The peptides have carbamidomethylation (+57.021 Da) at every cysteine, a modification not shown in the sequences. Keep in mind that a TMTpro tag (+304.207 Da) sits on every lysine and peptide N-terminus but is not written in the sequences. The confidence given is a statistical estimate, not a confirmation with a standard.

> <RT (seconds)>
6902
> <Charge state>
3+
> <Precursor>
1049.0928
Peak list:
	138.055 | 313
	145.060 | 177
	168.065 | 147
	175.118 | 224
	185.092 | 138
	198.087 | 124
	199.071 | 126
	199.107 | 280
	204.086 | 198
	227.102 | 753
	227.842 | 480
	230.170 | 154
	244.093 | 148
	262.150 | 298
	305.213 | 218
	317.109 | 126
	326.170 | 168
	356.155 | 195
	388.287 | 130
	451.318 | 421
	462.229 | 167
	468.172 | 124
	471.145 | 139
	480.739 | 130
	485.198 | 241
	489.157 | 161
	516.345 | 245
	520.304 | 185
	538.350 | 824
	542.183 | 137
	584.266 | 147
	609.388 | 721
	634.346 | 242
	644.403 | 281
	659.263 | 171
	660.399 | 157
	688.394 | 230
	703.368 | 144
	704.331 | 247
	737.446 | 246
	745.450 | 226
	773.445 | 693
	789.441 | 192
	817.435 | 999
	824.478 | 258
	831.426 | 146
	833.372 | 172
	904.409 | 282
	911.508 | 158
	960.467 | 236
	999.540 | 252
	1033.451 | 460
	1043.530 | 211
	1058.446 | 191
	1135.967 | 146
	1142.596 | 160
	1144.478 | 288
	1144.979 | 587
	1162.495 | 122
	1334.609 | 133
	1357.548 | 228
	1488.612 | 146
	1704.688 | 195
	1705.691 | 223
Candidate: SQNS[Phospho]QESTADES[Phospho]EDDM[Oxidation]SSQASK
Reliability: 80%
Lower-ranked matches: SQNS[Phospho]QES[Phospho]TADESEDDM[Oxidation]SSQASK (10%); SQNS[Phospho]QEST[Phospho]ADESEDDM[Oxidation]SSQASK (5%)
Same sequence; the site is what is uncertain.
Explained peaks under the best match: cleaved tag = 305.213; y1 = 451.318; b2 = 520.304; y2 = 538.350; y3 = 609.388; b3 = 634.346; b4-H3PO4 = 703.368; y4 = 737.446; y5 = 824.478; b5-H3PO4 = 831.426; y6 = 911.508; b6-H3PO4 = 960.467; b6 = 1058.446; b10-H3PO4 = 1334.609

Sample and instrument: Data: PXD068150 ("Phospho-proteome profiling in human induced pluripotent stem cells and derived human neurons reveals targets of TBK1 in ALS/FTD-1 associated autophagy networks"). Source organism: Homo sapiens. Recorded for this sample: method: TMTpro 18-plex, Orbitrap HCD MS2. The protein sample was treated with trypsin for digestion. Fragmentation used: HCD.